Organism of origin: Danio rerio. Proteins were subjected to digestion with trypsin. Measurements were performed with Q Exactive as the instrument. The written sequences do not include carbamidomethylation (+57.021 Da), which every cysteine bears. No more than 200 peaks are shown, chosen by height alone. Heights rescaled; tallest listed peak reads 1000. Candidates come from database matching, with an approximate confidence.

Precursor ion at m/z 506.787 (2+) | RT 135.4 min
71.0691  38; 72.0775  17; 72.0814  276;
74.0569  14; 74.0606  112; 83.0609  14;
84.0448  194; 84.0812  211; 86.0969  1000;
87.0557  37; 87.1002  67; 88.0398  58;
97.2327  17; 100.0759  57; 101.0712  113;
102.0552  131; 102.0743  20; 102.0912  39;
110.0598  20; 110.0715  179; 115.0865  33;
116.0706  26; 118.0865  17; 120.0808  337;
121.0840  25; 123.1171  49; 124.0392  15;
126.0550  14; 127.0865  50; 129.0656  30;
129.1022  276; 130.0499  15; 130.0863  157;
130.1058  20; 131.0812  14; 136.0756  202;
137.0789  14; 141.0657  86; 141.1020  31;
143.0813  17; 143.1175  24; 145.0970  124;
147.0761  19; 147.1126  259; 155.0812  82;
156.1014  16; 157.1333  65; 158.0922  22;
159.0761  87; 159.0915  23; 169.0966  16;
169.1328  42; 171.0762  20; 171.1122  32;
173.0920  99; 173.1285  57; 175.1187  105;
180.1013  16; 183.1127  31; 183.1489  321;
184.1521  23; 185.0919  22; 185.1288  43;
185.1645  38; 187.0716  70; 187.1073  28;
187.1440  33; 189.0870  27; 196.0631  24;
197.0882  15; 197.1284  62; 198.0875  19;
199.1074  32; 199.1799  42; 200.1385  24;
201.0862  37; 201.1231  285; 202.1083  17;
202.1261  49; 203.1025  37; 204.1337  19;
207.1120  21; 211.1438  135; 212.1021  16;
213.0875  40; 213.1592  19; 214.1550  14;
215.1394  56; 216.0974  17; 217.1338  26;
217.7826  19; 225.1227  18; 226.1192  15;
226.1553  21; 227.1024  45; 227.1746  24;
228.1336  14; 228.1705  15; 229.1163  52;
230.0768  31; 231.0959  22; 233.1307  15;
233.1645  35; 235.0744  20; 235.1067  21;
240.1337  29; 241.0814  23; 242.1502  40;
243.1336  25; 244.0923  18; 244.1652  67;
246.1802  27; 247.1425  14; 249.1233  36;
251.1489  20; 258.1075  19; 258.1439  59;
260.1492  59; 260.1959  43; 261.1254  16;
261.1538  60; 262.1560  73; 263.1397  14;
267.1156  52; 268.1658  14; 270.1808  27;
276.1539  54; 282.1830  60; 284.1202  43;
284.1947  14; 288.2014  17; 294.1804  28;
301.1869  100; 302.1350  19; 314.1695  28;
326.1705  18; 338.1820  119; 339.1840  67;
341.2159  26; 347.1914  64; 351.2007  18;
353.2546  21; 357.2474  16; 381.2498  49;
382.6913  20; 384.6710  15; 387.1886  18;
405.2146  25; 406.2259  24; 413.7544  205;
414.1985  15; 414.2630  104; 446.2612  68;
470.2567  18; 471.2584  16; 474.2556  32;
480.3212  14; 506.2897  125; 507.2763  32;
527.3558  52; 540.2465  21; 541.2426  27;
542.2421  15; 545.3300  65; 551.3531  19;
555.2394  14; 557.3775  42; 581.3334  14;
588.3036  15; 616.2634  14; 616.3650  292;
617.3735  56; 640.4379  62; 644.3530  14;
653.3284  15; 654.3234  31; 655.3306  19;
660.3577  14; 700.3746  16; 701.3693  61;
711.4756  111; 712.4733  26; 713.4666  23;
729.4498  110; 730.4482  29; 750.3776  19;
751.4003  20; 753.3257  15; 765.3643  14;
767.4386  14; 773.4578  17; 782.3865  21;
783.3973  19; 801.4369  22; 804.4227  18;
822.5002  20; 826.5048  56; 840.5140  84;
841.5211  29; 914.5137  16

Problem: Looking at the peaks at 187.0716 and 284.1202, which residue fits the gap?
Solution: It works out to 97.0486, which fits proline (P) (residue mass 97.0528).

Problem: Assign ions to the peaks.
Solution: y1 +K at 147.1126, y2 +E at 276.1539, y3 +A at 347.1914, y4 +V at 446.2612, y5 +V at 545.3300, y6 +A at 616.3650, y7 +L at 729.4498, y8 +P at 826.5048, y8^2+ at 413.7544, b2 +AD at 187.0716, b3 +P at 284.1202, y1-H2O at 129.1022, y1-NH3 at 130.0863, y2-H2O at 258.1439, a2 at 159.0761, int(AVV) at 270.1808, int(PLA) at 282.1830, int(LAV) at 284.1947, int(DPL) at 326.1705, int(AVVA) at 341.2159, int(PLAV) at 381.2498, int(PLAVV) at 480.3212, int(PLAVVA) at 551.3531, imm V at 72.0814, imm E-H2O at 84.0448, imm K-NH3 at 84.0812, imm L/I at 86.0969, imm D at 88.0398, imm E at 102.0552, imm L/I M+1 at 87.1002, y1-H2O M+1 at 130.1058, y6 M+1 at 617.3735, y7 M+1 at 730.4482

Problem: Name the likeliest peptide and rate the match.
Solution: ADPLAVVAEK - firm, 99%